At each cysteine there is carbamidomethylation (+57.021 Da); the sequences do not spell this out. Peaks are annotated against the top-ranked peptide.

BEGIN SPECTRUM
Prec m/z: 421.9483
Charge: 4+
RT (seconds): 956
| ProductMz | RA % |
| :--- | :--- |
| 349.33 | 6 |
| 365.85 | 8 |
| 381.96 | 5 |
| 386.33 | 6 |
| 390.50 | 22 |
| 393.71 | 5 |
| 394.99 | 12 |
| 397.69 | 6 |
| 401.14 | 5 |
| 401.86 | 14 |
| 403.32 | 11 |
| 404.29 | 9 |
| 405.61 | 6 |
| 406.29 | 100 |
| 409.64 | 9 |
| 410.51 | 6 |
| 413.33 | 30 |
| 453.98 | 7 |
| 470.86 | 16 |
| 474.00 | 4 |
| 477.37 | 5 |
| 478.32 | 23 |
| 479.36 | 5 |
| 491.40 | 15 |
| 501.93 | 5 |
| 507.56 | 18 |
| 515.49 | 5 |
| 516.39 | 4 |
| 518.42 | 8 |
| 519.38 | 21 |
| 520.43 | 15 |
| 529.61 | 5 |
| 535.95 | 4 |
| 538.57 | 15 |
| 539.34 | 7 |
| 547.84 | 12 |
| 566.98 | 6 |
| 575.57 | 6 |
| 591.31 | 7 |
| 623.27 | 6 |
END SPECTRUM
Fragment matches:
  591.31 y5
  470.86 y12³⁺
  491.40 b8²⁺
  547.84 b9²⁺ +L
  365.85 b6²⁺ or b9³⁺
  478.32 y4 or b4
Best hit: M[+15.9949]QTTHDNHLIESSR (99%)
PTMs: oxidation on M1
Precursor mass error: +0.4 ppm
Explained intensity: 17%
Cleavages seen: 3 of 13
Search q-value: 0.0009
Measured neutral mass: 1683.764 Da

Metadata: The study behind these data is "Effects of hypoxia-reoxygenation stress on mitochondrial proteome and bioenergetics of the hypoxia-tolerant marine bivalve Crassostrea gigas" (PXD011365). The material is from Magallana gigas. Sample conditions: material: gill mitochondria; extract: phosphoprotein-enriched mitochondrial proteins. Enzyme used for proteolysis: trypsin. Ions fragmented via CID. Expect fragment mass errors of up to 0.5 m/z.